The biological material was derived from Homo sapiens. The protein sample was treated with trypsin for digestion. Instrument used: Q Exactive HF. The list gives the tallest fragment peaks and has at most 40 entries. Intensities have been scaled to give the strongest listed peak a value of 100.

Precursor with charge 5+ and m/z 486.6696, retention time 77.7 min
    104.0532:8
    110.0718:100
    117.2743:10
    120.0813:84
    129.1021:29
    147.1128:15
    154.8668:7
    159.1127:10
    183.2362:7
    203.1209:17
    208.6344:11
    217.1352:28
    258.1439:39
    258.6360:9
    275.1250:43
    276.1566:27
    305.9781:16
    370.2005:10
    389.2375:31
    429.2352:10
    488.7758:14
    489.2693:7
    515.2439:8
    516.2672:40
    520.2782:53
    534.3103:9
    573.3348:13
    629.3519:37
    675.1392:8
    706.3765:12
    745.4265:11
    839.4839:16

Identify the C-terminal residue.
That is lysine (K).

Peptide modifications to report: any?
No modification to report.

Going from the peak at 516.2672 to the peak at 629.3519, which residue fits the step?
The difference is 113.0847, which corresponds to leucine or isoleucine (L/I), residue mass 113.0841.

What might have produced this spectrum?
#1 HHLQIPIHFPKDFLSVMLEK 0.99

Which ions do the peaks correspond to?
y1 (147.1128), y2 (276.1566), y3 (389.2375), y4 (520.2782), y6 (706.3765), b2 (275.1250), b4 (516.2672), b4^2 (258.6360), b5 (629.3519), b7 (839.4839), b8^2 (488.7758), y1-H2O (129.1021), y2-H2O (258.1439), b3-H2O (370.2005), Imm-M (104.0532), Imm-H (110.0718), Imm-F (120.0813)

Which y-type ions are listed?
y1, y2, y3, y4 and y6.